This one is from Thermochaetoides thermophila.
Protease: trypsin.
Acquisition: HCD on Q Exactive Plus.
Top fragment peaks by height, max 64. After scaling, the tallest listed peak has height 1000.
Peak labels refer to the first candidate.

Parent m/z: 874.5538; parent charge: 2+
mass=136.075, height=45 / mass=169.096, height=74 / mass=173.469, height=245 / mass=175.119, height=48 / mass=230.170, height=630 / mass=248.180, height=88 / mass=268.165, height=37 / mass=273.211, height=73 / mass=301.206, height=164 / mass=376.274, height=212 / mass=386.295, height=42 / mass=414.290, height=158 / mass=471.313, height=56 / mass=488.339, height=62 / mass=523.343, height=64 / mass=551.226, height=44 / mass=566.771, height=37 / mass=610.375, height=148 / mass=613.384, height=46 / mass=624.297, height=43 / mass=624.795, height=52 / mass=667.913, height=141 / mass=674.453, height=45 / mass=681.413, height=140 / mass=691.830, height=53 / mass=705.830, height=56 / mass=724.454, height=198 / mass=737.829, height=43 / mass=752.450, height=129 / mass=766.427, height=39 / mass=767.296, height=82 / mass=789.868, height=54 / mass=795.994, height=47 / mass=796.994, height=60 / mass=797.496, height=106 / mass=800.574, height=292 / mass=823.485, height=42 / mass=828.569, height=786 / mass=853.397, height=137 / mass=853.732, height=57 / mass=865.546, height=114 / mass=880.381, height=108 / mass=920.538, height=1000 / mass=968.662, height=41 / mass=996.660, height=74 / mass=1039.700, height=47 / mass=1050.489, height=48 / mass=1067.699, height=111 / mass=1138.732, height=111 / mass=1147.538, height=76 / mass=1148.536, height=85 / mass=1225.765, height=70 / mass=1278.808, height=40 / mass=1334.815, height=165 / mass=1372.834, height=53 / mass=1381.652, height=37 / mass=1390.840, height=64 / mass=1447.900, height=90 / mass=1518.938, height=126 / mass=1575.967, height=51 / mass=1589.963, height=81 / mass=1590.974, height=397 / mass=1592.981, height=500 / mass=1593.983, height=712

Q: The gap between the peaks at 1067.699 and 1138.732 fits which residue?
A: Observed difference: 71.033. Matching residue: alanine (A). Residue mass: 71.037.

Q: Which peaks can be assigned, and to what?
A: [(169.096, "int. PA"), (230.170, "tag ion"), (273.211, "a1"), (301.206, "b1"), (376.274, "y1"), (386.295, "a2"), (414.290, "b2"), (471.313, "b3"), (523.343, "y2"), (610.375, "y3"), (613.384, "b9++"), (667.913, "y9++"), (681.413, "y4"), (724.454, "y10++"), (752.450, "y5"), (800.574, "a4"), (823.485, "y6"), (828.569, "b4"), (865.546, "precursor-H2O++"), (920.538, "y7"), (968.662, "a6"), (996.660, "b6"), (1039.700, "a7"), (1067.699, "b7"), (1138.732, "b8"), (1225.765, "b9"), (1334.815, "y9"), (1372.834, "b10"), (1447.900, "y10")]

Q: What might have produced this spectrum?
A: (tmt)-ALGK(tmt)PAAASFK(tmt) (0.99)

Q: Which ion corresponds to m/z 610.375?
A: The peak at m/z 610.375 is y3: the last 3 residues (SFK), charge 1+.

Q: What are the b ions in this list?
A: b1, b2, b3, b4, b6, b7, b8, b9 and b10.